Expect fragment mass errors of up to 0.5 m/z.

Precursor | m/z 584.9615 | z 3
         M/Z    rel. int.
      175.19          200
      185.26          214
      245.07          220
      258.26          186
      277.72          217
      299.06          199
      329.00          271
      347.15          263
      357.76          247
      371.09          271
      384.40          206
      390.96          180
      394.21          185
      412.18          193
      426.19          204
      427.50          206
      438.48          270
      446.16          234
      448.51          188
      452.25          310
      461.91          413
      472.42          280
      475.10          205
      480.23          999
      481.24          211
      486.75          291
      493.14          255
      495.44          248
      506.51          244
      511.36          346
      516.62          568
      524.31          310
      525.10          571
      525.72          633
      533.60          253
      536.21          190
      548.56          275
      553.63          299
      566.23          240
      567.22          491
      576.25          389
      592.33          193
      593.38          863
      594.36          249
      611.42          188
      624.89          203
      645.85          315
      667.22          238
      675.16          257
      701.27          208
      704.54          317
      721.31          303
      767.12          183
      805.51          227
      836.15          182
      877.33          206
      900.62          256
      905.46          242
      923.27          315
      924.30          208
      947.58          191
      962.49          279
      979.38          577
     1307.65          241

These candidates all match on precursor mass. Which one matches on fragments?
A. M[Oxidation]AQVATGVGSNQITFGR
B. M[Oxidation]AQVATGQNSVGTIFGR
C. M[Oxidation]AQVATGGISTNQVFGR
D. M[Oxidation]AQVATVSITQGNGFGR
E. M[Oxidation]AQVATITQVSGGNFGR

A = M[Oxidation]AQVATGVGSNQITFGR. Count the b and y ions that match: 10 for A, 7 for B, 6 for C, 6 for D and 6 for E.

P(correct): 99%
Explained peaks: y1 at 175.19, y4 at 480.23, y5 at 593.38, y6 at 721.31, y8 2+ at 461.91, y9 at 979.38, y13 at 1307.65, b3 at 347.15, b4 at 446.16, b7 at 675.16, b11 2+ at 516.62, y4 isotope at 481.24, y5 isotope at 594.36